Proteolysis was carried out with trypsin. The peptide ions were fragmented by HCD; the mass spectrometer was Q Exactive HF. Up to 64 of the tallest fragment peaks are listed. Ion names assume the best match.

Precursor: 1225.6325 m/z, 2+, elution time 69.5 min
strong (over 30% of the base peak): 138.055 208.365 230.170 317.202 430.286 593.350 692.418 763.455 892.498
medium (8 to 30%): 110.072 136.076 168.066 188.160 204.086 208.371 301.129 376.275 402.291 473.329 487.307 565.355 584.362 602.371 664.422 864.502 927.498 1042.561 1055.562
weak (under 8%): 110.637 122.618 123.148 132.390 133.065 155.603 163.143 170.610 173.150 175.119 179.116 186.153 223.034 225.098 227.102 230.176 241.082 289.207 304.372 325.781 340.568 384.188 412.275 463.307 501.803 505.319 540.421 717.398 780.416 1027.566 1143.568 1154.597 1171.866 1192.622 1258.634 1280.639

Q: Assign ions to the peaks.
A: 473.329 (y2), 602.371 (y3), 717.398 (y4), 1042.561 (y7), 1258.634 (y9), 317.202 (b1), 430.286 (b2), 593.350 (b3), 692.418 (b4), 763.455 (b5), 892.498 (b6), 1055.562 (b7), 1192.622 (b8), 584.362 (y3-18), 927.498 (y6-18), 412.275 (b2-18), 289.207 (a1), 402.291 (a2), 565.355 (a3), 664.422 (a4), 864.502 (a6), 1027.566 (a7), 225.098 (HS internal), 227.102 (EP internal), 301.129 (YH internal), 487.307 (EK[TMT6plex] internal), 110.072 (imm H), 136.076 (imm Y), 230.170 (intact tag)

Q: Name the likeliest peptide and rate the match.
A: [TMT6plex]-SLYVAEYHSEPVEDEK[TMT6plex]P
Estimated probability: 99%

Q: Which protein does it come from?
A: Probable ATP-dependent RNA helicase DDX6 (DDX6, P26196), residues 467 to 483.